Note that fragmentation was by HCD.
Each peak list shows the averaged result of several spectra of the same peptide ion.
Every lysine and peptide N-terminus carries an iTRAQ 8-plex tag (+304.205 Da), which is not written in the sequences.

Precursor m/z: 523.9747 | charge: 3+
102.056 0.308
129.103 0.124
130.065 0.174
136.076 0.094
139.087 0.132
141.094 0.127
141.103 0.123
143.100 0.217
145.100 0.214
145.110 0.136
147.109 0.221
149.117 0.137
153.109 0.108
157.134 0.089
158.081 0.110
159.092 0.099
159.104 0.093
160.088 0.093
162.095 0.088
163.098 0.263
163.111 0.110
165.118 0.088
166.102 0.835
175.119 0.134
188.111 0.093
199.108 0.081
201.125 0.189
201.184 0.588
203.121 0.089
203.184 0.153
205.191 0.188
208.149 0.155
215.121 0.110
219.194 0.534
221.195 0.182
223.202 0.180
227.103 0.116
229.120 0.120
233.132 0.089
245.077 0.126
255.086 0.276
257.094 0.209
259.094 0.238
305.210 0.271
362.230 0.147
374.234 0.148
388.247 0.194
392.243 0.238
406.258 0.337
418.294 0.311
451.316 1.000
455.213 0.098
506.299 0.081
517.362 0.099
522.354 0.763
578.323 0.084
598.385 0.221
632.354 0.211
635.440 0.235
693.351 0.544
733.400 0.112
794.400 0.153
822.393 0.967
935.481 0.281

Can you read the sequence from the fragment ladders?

Precursor: m/z 523.9747; charge: 3+; neutral mass: 1568.902 Da.

The y ladder begins at 19.018 (water plus a proton) and is read from the C-terminus:
y1 451.316: +432.298 = K(+304.21)
y2 522.354: +71.038 = A
y3 635.440: +113.086 = L/I
End of the y ladder to MH+: 934.47 = an open gap

The b ions, taken from the N-terminus, build up from a proton (1.007):
b1 392.243: +391.236 = S with the terminal +304.21
b2 578.323: +186.080 = W
b3 693.351: +115.028 = D
b4 822.393: +129.042 = E
b5 935.481: +113.088 = L/I
Remainder from the last b ion to MH+ minus water: 616.42 = an open gap

Spectrum assigned to SWDEIIAK (calc. 1568.902 Da). The masses do not tell L from I, so that choice is not read from the ladders.

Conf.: 99%
Explained peaks:
ion	m/z
imm E	102.056
imm W	159.092
whole tag	305.210
b1	392.243
y1	451.316
y2	522.354
b2	578.323
y3	635.440
b3	693.351
a4	794.400
b4	822.393
b5	935.481